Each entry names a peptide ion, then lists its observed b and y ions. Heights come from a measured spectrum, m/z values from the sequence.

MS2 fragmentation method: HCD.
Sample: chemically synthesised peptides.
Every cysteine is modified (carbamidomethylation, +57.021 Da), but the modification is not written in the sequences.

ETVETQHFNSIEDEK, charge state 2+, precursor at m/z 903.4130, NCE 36
147.113 : 92 <y_1> / 231.098 : 68 <b_2> / 276.155 : 100 <y_2> /
330.166 : 49 <b_3> / 391.182 : 65 <y_3> / 459.209 : 14 <b_4> /
520.225 : 51 <y_4> / 559.759 : 19 <y_9^2> / 560.256 : 41 <b_5> /
633.309 : 16 <y_5> / 720.341 : 19 <y_6> / 825.374 : 16 <b_7> /
834.384 : 73 <y_7> / 981.452 : 81 <y_8> / 1086.485 : 14 <b_9> /
1118.511 : 81 <y_9> / 1347.618 : 19 <y_11>

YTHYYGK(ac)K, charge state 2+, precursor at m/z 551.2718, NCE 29
147.113 : 7 <y_1> / 265.118 : 5 <b_2> / 317.218 : 12 <y_2> /
374.240 : 12 <y_3> / 402.177 : 18 <b_3> / 419.216 : 100 <y_6^2> /
469.740 : 23 <y_7^2> / 537.303 : 24 <y_4> / 565.241 : 7 <b_4> /
700.366 : 37 <y_5> / 728.304 : 3 <b_5> / 837.425 : 17 <y_6> /
938.473 : 3 <y_7>

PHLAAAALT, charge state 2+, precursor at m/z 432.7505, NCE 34
120.066 : 87 <y_1> / 233.150 : 19 <y_2> / 235.119 : 57 <b_2> /
281.161 : 6 <b_6^2> / 348.203 : 14 <b_3> / 375.224 : 14 <y_4> /
419.240 : 17 <b_4> / 490.277 : 33 <b_5> / 561.314 : 66 <b_6> /
632.352 : 100 <b_7> / 745.436 : 8 <b_8>

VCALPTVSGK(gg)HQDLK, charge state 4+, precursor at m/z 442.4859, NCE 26
147.113 : 12 <y_1> / 260.106 : 14 <b_2> / 260.197 : 47 <y_2> /
331.143 : 36 <b_3> / 342.849 : 2 <y_8^3> / 375.224 : 3 <y_3> /
375.872 : 4 <y_9^3> / 441.743 : 4 <y_6^2> / 441.905 : 17 <y_11^3> /
444.228 : 43 <b_4> / 470.254 : 13 <y_7^2> / 503.282 : 7 <y_4> /
513.770 : 100 <y_8^2> / 541.280 : 6 <b_5> / 556.623 : 3 <y_14^3> /
563.304 : 55 <y_9^2> / 564.298 : 11 <b_10^2> / 613.828 : 27 <y_10^2> /
640.341 : 9 <y_5> / 642.328 : 11 <b_6> / 662.354 : 24 <y_11^2> /
718.896 : 5 <y_12^2> / 939.501 : 2 <y_7> / 1026.533 : 5 <y_8> /
1125.601 : 2 <y_9>